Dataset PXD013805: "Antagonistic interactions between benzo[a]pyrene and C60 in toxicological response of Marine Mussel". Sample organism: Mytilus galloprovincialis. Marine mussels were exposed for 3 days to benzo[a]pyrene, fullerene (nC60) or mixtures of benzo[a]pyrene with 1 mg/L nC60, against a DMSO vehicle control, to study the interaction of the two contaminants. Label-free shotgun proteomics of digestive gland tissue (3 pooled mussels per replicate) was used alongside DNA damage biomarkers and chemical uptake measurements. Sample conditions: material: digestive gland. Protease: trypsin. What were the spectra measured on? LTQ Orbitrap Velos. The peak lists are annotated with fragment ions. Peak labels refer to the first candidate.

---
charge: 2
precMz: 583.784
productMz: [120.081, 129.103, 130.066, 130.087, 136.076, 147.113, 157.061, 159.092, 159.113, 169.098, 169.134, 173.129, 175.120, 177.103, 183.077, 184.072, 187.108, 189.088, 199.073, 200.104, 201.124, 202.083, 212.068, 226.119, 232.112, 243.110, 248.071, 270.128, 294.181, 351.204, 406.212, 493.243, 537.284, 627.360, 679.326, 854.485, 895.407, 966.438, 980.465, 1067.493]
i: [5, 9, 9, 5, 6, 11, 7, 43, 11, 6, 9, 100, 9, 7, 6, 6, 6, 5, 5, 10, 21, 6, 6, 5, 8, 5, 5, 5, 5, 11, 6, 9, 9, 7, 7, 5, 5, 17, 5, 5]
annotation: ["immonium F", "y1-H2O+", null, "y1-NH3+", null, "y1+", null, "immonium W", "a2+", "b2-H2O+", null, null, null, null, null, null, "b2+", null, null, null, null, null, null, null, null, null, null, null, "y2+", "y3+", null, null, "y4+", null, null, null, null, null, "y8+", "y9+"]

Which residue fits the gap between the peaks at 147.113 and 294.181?
Taking the difference yields 147.068, in agreement with phenylalanine (F), residue mass 147.068.

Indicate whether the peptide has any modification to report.
No, there is none to report.

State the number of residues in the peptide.
The peptide is 10 residues long.

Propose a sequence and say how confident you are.
VSSNNQWGFK (high)